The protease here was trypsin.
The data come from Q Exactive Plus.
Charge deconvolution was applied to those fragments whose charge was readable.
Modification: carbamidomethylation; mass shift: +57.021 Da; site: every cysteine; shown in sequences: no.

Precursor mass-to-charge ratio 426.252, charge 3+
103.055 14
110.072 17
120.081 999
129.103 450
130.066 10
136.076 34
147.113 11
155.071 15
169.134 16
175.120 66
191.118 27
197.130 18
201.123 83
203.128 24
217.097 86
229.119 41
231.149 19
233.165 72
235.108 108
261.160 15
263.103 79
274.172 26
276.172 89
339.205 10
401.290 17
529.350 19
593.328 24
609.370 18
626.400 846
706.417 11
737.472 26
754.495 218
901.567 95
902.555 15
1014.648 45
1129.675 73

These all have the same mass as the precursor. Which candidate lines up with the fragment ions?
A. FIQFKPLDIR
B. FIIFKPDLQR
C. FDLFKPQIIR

C: FDLFKPQIIR.

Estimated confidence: confident
Explained peaks:
175.120  y1 +R
401.290  y3 +II
529.350  y4 +Q
626.400  y5 +P
754.495  y6 +K
901.567  y7 +F
1014.648  y8 +L
1129.675  y9 +D
263.103  b2 +FD
609.370  y5-17
737.472  y6-17
235.108  a2
201.123  internal DL-28
229.119  internal DL
233.165  internal LF-28
261.160  internal LF
276.172  internal FK
339.205  internal PQI
120.081  F immonium